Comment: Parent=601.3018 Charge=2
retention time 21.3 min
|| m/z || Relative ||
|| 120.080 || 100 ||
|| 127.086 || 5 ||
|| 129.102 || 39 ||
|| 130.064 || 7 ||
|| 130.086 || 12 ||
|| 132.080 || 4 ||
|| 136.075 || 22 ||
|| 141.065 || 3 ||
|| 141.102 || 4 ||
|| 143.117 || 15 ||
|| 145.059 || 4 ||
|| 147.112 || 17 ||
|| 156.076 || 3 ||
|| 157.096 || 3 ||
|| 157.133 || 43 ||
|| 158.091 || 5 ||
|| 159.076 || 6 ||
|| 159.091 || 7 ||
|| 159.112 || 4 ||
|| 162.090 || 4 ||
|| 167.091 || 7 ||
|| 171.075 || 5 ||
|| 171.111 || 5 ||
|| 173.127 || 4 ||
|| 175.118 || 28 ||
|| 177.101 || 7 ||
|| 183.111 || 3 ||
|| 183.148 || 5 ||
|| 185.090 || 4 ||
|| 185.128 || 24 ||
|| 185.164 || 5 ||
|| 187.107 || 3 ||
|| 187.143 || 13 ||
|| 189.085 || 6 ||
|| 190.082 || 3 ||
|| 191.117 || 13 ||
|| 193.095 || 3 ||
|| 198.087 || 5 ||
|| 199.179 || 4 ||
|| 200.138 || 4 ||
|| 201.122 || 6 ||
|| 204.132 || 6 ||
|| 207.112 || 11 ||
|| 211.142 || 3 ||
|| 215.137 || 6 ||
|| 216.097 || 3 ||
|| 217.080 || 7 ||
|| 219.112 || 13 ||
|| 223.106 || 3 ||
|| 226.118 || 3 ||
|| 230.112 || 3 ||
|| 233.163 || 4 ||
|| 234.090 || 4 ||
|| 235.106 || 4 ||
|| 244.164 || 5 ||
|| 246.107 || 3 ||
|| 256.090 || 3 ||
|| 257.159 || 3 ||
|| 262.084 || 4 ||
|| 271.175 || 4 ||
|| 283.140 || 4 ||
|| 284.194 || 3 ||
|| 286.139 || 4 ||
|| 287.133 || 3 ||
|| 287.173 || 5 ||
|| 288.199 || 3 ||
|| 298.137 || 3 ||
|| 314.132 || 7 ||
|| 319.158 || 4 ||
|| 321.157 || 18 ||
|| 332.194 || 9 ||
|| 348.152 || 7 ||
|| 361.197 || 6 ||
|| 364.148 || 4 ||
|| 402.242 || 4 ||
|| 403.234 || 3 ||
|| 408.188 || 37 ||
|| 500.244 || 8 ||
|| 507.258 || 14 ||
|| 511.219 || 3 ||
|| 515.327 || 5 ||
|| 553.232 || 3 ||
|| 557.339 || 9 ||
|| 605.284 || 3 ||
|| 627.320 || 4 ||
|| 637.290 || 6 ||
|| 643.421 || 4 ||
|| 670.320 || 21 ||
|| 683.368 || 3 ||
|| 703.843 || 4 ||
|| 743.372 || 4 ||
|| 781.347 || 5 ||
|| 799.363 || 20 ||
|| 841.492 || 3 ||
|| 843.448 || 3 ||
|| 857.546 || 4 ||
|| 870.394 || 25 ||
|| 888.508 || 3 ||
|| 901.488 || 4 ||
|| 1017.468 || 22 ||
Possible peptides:
* ALFAEYVSC(pam)K, probability 90%
PTMs: propionamide on C9; Formula: C55H84N12O16S; Theoretical neutral mass: 1200.5849 Da; Mass error: +3.5 ppm; Matched intensity: 57%; Backbone bonds with an ion: 8 of 9; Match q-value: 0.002; Precursor neutral mass: 1200.589 Da
Fragment annotation: immonium F = 120.08, a2 = 157.13, y1-H2O = 129.10, y3 = 408.19, y7 = 870.39, b2 = 185.13, immonium Y = 136.08, y8 = 1017.47, y5 = 670.32, y6 = 799.36, y2 = 321.16, y1 = 147.11, y4 = 507.26, int(FA) = 219.11, int(FA-CO) = 191.12, y1-NH3 = 130.09, b3 = 332.19, int(FAE) = 348.15, y6-H2O = 781.35, int(AEY) = 364.15, int(SC(pam)) = 262.08, int(VS-CO) = 159.11, int(SC(pam)-CO) = 234.09, int(VS) = 187.11, b4 = 403.23, int(FAEY) = 511.22

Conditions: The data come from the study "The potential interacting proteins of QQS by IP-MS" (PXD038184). Species sampled: Arabidopsis thaliana. Recorded for this sample: material: anthers; time: flower stage 12-15; extract: immunoprecipitate. Digestion: trypsin. The spectra come from LTQ, and fragmentation was by HCD.